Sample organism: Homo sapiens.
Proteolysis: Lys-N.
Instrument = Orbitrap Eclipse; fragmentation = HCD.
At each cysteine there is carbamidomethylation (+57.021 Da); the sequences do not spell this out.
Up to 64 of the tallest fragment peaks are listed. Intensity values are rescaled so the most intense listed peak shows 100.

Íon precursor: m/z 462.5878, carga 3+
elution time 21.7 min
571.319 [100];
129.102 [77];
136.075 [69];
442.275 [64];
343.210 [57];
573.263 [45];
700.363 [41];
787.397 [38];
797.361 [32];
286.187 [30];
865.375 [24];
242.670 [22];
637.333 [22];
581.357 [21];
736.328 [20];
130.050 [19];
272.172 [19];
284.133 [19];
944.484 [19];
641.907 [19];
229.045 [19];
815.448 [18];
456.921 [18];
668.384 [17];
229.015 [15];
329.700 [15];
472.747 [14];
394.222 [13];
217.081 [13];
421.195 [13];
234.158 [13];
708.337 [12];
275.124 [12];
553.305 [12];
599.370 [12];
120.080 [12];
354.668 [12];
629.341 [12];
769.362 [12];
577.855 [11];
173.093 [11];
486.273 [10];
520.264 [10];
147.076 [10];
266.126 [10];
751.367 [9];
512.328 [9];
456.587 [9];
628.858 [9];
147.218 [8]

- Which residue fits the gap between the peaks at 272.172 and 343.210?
  Observed difference: 71.038. Matching residue: alanine (A). Residue mass: 71.037.

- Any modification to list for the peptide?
  No modification to report.

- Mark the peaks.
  {"y2 +RP": 272.172, "y3 +A": 343.210, "y4 +V": 442.275, "y5 +E": 571.319, "y6 +E": 700.363, "y7 +S": 787.397, "y11²⁺": 629.341, "b4": 512.328, "b5 +S": 599.370, "b7 +SE": 815.448, "b8 +E": 944.484, "b8²⁺": 472.747, "y5-H2O": 553.305, "b5-H2O": 581.357, "b6-H2O": 668.384, "precursor-H2O³⁺": 456.587, "precursor-NH3³⁺": 456.921, "int. SE": 217.081}

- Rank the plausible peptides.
    KRNLSSEEVARP, almost certain, 99%